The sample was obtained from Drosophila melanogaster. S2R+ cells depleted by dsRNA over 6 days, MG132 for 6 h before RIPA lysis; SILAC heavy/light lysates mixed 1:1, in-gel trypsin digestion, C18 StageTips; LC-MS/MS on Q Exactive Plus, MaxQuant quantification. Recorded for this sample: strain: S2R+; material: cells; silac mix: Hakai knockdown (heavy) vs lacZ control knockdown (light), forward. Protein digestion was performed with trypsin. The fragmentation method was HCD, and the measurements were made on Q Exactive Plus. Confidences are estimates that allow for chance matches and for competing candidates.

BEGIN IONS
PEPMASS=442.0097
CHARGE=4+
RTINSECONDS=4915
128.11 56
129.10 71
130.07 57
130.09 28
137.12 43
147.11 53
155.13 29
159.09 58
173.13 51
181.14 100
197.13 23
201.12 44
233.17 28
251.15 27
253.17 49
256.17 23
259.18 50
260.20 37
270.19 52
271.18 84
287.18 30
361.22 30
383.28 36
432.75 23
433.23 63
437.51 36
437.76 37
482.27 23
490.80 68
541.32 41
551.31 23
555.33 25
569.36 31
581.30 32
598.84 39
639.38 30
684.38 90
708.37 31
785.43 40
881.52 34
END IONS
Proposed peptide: IRIWDTVNKEHLLK
Match probability: 0.99
Modifications: none; Calculated monoisotopic mass: 1764.0046 Da; Backbone bonds with an ion: 10 of 13; Order not fixed by the main ion series: N8-K9, E10-L12
Interpreted peaks: 129.10 is y1-18, 130.09 is y1-17, 147.11 is y1, 159.09 is imm(W), 173.13 is int. TV-28, 201.12 is int. TV, 251.15 is int. HL, 253.17 is b2-17, 260.20 is y2, 270.19 is b2, 361.22 is y9^3+, 383.28 is b3, 432.75 is y7-17^2+, 437.51 is precursor-18^4+, 437.76 is precursor-17^4+, 490.80 is y8^2+, 541.32 is y9^2+, 551.31 is y13^3+, 569.36 is b4, 598.84 is y10^2+, 639.38 is y5, 684.38 is b5, 785.43 is b6, 881.52 is y7